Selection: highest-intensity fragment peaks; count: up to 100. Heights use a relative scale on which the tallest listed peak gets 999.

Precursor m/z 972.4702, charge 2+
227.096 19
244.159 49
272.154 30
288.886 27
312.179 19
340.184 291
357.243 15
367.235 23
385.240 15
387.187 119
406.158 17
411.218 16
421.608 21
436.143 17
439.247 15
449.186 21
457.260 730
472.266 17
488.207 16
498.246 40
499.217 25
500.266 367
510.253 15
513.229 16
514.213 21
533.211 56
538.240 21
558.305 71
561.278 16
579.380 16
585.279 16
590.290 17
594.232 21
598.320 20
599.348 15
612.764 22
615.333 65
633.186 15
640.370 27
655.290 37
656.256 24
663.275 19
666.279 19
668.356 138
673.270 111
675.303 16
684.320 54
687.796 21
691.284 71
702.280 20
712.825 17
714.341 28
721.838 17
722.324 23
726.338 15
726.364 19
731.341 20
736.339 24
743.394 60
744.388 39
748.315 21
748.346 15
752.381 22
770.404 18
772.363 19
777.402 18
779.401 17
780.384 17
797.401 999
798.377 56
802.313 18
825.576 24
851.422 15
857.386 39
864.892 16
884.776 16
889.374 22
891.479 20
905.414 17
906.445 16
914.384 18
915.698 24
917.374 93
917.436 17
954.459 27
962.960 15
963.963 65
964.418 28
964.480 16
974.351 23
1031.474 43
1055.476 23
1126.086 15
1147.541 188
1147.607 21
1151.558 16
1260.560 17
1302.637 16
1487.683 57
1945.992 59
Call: ITGLDPAEPC[+57.0215]FQGTPELV [fairly high, 90%]
Mods: carbamidomethylation on C10; Molecular formula: C86H134N20O29S; Mass error: -4.5 ppm; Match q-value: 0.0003; Protein: Pancreatic triacylglycerol lipase (PNLIP, P16233); Protein positions: 189-206; Organism: Homo sapiens; Peptide ends: one end was not made by the enzyme
Marked peaks:
ion	m/z
y4	457.260
y5	558.305
y6	615.333
y7	743.394
y10	1147.541
b3	272.154
b4	385.240
b5	500.266
b7	668.356
b8	797.401
b14	1487.683
y4-18	439.247
y7-17	726.364
b4-18	367.235
b8-18	779.401
a3	244.159
p-17^2	963.963
internal PEL	340.184
internal TGLD	387.187
internal PC[+57.0215]FQ	533.211
internal PC[+57.0215]FQGT	691.284

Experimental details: Cleavage enzyme: trypsin.